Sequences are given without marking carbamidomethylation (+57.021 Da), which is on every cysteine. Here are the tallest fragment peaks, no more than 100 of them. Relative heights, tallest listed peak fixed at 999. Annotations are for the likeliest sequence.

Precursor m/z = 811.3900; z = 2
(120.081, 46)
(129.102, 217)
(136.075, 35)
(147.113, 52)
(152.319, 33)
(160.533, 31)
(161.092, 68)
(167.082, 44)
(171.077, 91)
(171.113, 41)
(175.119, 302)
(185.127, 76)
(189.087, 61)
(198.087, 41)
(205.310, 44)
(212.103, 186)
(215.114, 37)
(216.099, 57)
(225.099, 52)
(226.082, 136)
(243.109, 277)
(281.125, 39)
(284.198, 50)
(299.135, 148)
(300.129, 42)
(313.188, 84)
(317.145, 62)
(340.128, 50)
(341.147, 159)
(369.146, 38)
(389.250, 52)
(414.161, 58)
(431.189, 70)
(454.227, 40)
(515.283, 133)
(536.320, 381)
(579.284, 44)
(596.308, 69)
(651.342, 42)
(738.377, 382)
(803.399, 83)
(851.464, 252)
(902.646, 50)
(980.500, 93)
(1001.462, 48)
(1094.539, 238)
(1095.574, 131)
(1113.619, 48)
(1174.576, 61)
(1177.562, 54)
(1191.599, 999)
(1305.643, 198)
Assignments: 120.081 = imm F | 161.092 = a2 | 171.077 = b2-H2O | 175.119 = y1 | 189.087 = b2 | 198.087 = SQ-H2O internal | 212.103 = NP internal | 215.114 = QN-CO internal | 216.099 = SQ internal | 243.109 = QN internal | 299.135 = b3-H2O | 317.145 = b3 | 341.147 = PNE internal | 389.250 = y3 | 414.161 = b4-NH3 | 431.189 = b4 | 454.227 = PNEL internal | 536.320 = y4 | 596.308 = y10 2+ | 651.342 = y5 | 738.377 = y6 | 851.464 = y7 | 980.500 = y8 | 1094.539 = y9 | 1174.576 = y10-NH3 | 1191.599 = y10 | 1305.643 = y11
Candidate: TSQNPNELSDFTLR - 90%
Modifications: none
Molecular formula: C68H108N20O26
Calculated monoisotopic mass: 1620.7744 Da
Precursor error: -5.5 ppm
Share of listed intensity explained: 73%
Bonds covered: 11 of 13
Source protein: SH3 domain-binding protein 4 (SH3BP4, Q9P0V3)
Species: Homo sapiens
Observed mass: 1620.765 Da
Residues the ladder does not order: T1-S2, T12-L13

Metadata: The sample was sourced from Homo sapiens. Conditions of this sample: material: lung tissue; clinical group: lung squamous cell carcinoma tumor; method: label-free LC-MS/MS, Q Exactive, basic reversed-phase fractionation; fraction: bRPLC fraction 09. The fragmentation method was HCD.